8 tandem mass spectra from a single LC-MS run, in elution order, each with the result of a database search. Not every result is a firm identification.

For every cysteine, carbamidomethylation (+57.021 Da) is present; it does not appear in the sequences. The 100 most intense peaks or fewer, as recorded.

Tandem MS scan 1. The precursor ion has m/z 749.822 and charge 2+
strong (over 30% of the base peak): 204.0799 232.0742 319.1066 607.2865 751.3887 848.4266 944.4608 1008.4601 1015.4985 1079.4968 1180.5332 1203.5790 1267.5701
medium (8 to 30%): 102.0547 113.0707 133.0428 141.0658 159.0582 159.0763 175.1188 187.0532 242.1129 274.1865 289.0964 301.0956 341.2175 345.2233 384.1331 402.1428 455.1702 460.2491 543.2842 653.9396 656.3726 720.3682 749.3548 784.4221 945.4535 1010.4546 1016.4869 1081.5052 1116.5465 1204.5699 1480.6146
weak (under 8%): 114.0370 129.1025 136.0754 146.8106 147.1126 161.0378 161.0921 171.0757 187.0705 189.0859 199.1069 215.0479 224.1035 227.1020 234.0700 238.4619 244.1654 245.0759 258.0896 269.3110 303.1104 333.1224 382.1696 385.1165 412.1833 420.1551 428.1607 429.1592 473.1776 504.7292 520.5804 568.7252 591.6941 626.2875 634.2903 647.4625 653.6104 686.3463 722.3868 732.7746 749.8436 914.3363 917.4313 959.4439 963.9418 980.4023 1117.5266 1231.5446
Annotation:
- y1 +R, 175.1188
- y2 +V, 274.1865
- y3 +A, 345.2233
- y4 +D, 460.2491
- y5 +M(ox), 607.2865
- y6 +I, 720.3682
- y7 +Q, 848.4266
- y8 +C, 1008.4601
- y8++, 504.7292
- y9 +A, 1079.4968
- y10 +T, 1180.5332
- y11 +S, 1267.5701
- y11++, 634.2903
- b2 +CA, 232.0742
- b3 +S, 319.1066
- b4 +T, 420.1551
- y5-CH4SO, 543.2842
- y6-CH4SO, 656.3726
- y8-CH4SO, 944.4608
- y9-CH4SO, 1015.4985
- y10-CH4SO, 1116.5465
- y11-CH4SO, 1203.5790
- b3-H2O, 301.0956
- b4-H2O, 402.1428
- b5-H2O, 473.1776
- a1, 133.0428
- a2, 204.0799
- internal-AS-H2O, 141.0658
- internal-AS, 159.0763
- internal-ST-CO, 161.0921
- internal-ST-H2O, 171.0757
- internal-DA, 187.0705
- internal-ST, 189.0859
- internal-CQ, 289.0964
- internal-TAC, 333.1224
Proposed peptide: CASTACQIM(ox)DAVR [90%]
Modifications: oxidation on M9; Explained intensity: 71%; Species: Drosophila melanogaster; Residues whose order the peaks leave open: C1-A2

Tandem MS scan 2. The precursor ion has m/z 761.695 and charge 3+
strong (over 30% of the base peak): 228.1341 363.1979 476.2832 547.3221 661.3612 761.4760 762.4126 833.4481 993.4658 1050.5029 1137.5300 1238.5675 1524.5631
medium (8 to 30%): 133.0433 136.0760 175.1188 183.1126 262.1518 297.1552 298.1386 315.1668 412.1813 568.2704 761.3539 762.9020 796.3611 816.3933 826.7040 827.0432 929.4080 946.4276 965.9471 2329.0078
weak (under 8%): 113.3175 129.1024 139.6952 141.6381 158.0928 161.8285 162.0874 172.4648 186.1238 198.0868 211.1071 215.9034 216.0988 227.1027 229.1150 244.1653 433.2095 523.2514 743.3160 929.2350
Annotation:
- y1 +R, 175.1188
- y2 +S, 262.1518
- y3 +T, 363.1979
- y4 +L, 476.2832
- y5 +A, 547.3221
- y6 +N, 661.3612
- y8 +AT, 833.4481
- y10 +GC, 1050.5029
- y11 +S, 1137.5300
- y12 +T, 1238.5675
- b2 +LN, 228.1341
- b3 +S, 315.1668
- b9, 946.4276
- y1-NH3, 158.0928
- b2-NH3, 211.1071
- b3-H2O, 297.1552
- b3-NH3, 298.1386
- b9-NH3, 929.4080
- internal-TN-H2O, 198.0868
- internal-TN, 216.0988
- internal-PE, 227.1027
- internal-PEAN, 412.1813
- Imm-C(cam), 133.0433
- Imm-Y, 136.0760
Proposed peptide: LNSYGPEANVTSGCATNALTSR [99%]
Modifications: only the fixed ones; Explained intensity: 56%; Residues whose order the peaks leave open: L1-N2, Y4-N9, G13-C14, A15-T16

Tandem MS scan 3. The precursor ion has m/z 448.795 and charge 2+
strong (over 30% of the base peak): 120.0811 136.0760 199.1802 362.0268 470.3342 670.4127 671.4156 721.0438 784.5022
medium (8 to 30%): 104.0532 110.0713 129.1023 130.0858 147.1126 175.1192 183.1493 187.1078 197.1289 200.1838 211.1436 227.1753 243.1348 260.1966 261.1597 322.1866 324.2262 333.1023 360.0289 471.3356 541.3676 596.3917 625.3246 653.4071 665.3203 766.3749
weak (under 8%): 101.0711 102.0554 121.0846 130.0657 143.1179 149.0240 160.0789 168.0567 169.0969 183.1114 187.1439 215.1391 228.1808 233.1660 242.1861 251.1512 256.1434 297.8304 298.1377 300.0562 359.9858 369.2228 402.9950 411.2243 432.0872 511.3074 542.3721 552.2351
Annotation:
- y1 +K, 147.1126
- y2 +L, 260.1966
- y4 +PI, 470.3342
- y5 +A, 541.3676
- y6 +E, 670.4127
- b2 +LL, 227.1753
- y1-H2O, 129.1023
- y1-NH3, 130.0858
- y2-H2O, 242.1861
- a2, 199.1802
- internal-EAP, 298.1377
- internal-PIL, 324.2262
- internal-LEAP, 411.2243
- Imm-E, 102.0554
- a2 M+1, 200.1838
- b2 M+1, 228.1808
- y4 M+1, 471.3356
- y5 M+1, 542.3721
- y6 M+1, 671.4156
Proposed peptide: LLEAPILK [50%]; ILEAPLLK [50%]
The I/L forms fit the peaks equally well.

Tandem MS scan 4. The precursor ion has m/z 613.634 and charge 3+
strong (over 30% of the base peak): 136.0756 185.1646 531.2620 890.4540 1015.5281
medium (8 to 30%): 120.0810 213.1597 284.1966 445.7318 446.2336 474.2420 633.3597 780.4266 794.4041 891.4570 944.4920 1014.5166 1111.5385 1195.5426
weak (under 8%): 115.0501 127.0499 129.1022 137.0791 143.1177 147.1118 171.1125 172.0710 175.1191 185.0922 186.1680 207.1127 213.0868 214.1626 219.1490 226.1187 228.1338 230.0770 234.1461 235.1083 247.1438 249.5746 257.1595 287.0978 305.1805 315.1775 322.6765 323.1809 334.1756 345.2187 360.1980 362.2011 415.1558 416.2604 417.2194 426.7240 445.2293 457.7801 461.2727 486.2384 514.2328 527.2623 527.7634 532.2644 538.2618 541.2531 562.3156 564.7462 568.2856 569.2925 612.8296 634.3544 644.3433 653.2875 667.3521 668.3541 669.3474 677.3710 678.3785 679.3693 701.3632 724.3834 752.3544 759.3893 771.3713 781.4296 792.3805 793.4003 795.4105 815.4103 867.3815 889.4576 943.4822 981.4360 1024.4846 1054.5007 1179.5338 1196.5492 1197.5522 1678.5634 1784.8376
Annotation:
- y1 +R, 175.1191
- y4 +GGA, 360.1980
- y5 +G, 417.2194
- y6 +G, 474.2420
- y7 +G, 531.2620
- y8 +I, 644.3433
- y8++, 322.6765
- y9 +G, 701.3632
- y11 +GG, 815.4103
- b6, 568.2856
- b7 +V, 667.3521
- b8 +G, 724.3834
- b12, 1024.4846
- b15 +GGG, 1195.5426
- y7-NH3, 514.2328
- internal-GGG, 172.0710
- internal-PGA, 226.1187
- internal-VGA, 228.1338
- internal-GGD, 230.0770
- internal-GGDG, 287.0978
- y7 M+1, 532.2644
- b6 M+1, 569.2925
- b7 M+1, 668.3541
- b15 M+1, 1196.5492
- b15 M+2, 1197.5522
Proposed peptide: VPGAWGVGAGGDGGGIGGGGGAR [99%]
Modifications: none; Explained intensity: 31%; Species: Drosophila melanogaster; Residues whose order the peaks leave open: V1-G6, A9-D12, G20-A22
Looks chimeric with: VIAYFATVGASK (2+, m/z 613.84): y1 147.1118, b2 213.1597, y2 234.1461, b3 284.1966, y3 305.1805, y4 362.2011, y5 461.2727, y6 562.3156, y8 780.4266, y9 943.4822, y10 1014.5166

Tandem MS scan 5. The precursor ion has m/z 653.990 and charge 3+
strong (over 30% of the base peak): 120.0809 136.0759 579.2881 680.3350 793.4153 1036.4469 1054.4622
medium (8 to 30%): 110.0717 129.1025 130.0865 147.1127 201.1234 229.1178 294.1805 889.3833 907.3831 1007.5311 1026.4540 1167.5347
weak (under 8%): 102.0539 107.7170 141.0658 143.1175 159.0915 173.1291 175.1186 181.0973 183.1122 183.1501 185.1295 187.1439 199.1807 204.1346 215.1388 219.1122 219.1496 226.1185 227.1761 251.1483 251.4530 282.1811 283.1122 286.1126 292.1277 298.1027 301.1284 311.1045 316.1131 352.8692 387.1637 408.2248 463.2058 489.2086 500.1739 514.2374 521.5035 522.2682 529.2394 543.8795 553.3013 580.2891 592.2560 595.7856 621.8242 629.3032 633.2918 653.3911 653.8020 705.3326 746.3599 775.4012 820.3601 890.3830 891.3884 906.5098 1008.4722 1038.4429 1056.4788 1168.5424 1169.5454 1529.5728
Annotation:
- y1 +K, 147.1127
- y2 +F, 294.1805
- y3 +N, 408.2248
- y4 +N, 522.2682
- y5 +G, 579.2881
- y6 +T, 680.3350
- y7 +I, 793.4153
- y8 +I, 906.5098
- b2 +YQ, 292.1277
- b4 +YH, 592.2560
- b5 +L, 705.3326
- b6 +D, 820.3601
- b7 +S, 907.3831
- b8 +F, 1054.4622
- b9 +I, 1167.5347
- y1-H2O, 129.1025
- y1-NH3, 130.0865
- y7-H2O, 775.4012
- b7-H2O, 889.3833
- b8-H2O, 1036.4469
- internal-IT-CO, 187.1439
- internal-II-CO, 199.1807
- internal-LD-CO, 201.1234
- internal-IT, 215.1388
- internal-II, 227.1761
- internal-LD, 229.1178
- internal-HL, 251.1483
- internal-GNN, 286.1126
- internal-YH, 301.1284
- internal-TGNN, 387.1637
- internal-YHLD, 529.2394
- Imm-H, 110.0717
- Imm-F, 120.0809
- Imm-Y, 136.0759
- y5 M+1, 580.2891
- b7-H2O M+1, 890.3830
- b9 M+1, 1168.5424
Proposed peptide: YQYHLDSFIITGNNFK [99%]
Modifications: none; Explained intensity: 75%; Species: Drosophila melanogaster; Residues whose order the peaks leave open: Y1-Q2, Y3-H4

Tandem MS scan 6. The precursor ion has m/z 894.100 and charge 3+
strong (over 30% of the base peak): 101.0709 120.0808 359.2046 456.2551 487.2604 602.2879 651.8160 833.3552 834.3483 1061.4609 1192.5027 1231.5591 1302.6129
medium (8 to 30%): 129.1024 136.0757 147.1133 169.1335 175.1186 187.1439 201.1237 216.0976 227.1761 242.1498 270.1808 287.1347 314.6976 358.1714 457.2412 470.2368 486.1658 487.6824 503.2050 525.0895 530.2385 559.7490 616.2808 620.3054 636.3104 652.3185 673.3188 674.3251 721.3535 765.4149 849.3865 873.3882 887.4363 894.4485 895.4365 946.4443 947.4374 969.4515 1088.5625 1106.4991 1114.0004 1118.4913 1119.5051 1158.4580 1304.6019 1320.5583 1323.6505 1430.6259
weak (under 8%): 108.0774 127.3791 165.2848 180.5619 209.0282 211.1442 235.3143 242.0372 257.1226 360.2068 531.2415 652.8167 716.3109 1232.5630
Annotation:
- y1 +K, 147.1133
- y9, 1106.4991
- y11 +PV, 1302.6129
- y11++, 651.8160
- b2 +TN, 216.0976
- b9++, 503.2050
- b10 +I, 1118.4913
- b10++, 559.7490
- b11 +L, 1231.5591
- b11++, 616.2808
- y1-H2O, 129.1024
- Imm-Q, 101.0709
- Imm-F, 120.0808
- y11++ M+1, 652.3185
- y11++ M+2, 652.8167
- b11 M+1, 1232.5630
Proposed peptide: TNFASHM(ox)AEILFPVDQDQMQTLK [90%]
Modifications: oxidation on M7; Explained intensity: 26%; Species: Drosophila melanogaster; Residues whose order the peaks leave open: T1-N2, F3-E9, P13-V14, D15-L22

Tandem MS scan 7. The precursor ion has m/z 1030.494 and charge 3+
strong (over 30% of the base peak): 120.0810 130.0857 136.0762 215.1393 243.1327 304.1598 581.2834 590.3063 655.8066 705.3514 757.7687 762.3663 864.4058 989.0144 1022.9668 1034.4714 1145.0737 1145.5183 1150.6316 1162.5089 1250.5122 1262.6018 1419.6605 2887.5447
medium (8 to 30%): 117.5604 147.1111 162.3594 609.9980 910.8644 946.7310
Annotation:
- y1 +K, 147.1111
- y6, 705.3514
- y9 +DDV, 1034.4714
- y13, 1419.6605
- b2 +EI, 243.1327
- b11++, 655.8066
- b13++ +VN, 762.3663
- b15++ +FG, 864.4058
- y1-NH3, 130.0857
- b10-H2O++, 581.2834
- a2, 215.1393
- Imm-F, 120.0810
Proposed peptide: EIISIHSFHDMVNFGTVQDDVDGCLLK [90%]
Modifications: only the fixed ones; Explained intensity: 46%; Residues whose order the peaks leave open: E1-I2, I3-M11, V12-N13, T16-Q18, D19-V21, D22-L26

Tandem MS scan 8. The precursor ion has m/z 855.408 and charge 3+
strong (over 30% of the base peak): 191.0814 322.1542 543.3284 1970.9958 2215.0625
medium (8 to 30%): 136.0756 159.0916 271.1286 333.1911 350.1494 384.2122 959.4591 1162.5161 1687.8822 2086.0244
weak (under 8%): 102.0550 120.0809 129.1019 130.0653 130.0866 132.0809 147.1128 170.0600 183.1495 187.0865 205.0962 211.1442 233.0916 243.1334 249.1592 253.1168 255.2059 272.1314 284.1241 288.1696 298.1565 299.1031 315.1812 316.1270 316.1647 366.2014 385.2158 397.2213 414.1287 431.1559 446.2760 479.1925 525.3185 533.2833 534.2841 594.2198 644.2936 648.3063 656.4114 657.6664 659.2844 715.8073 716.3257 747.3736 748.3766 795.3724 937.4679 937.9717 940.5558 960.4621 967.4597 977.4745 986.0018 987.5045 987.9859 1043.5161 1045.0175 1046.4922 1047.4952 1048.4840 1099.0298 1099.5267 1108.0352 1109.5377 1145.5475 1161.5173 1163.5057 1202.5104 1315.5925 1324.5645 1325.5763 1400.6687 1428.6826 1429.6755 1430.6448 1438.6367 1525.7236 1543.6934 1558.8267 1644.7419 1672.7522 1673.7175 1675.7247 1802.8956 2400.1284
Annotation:
- y1 +K, 147.1128
- y2 +W, 333.1911
- y3 +L, 446.2760
- y4 +P, 543.3284
- y5 +L, 656.4114
- y8 +GNL, 940.5558
- y13, 1558.8267
- y14 +E, 1687.8822
- y15 +D, 1802.8956
- y16++ +A, 937.4679
- y17 +P, 1970.9958
- y17++, 986.0018
- y18 +D, 2086.0244
- y18++, 1043.5161
- y19 +E, 2215.0625
- y19++, 1108.0352
- b2 +YW, 350.1494
- b3 +E, 479.1925
- b4 +D, 594.2198
- y1-H2O, 129.1019
- y1-NH3, 130.0866
- y2-H2O, 315.1812
- y2-NH3, 316.1647
- y4-H2O, 525.3185
- y19-H2O++, 1099.0298
- y19-NH3++, 1099.5267
- a2, 322.1542
- internal-LP-CO, 183.1495
- internal-LP, 211.1442
- internal-DPA, 284.1241
- internal-WE, 316.1270
- internal-PLW, 397.2213
- internal-WED, 431.1559
- Imm-E, 102.0550
- Imm-F, 120.0809
- Imm-Y, 136.0756
- Imm-W, 159.0916
Proposed peptide: YWEDPADEFREGEGNLLPLWK [98%]
Modifications: none; Explained intensity: 65%; Species: Drosophila melanogaster; Residues whose order the peaks leave open: Y1-W2, F9-E13, G14-L16

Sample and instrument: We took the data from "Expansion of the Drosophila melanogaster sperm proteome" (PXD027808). The sample originates from Drosophila melanogaster. The sample: strain: w1118; material: sperm from seminal vesicles; time: 7 days old; medium: cornmeal medium. Enzymatic digestion was performed using trypsin. Instrument used: Q Exactive.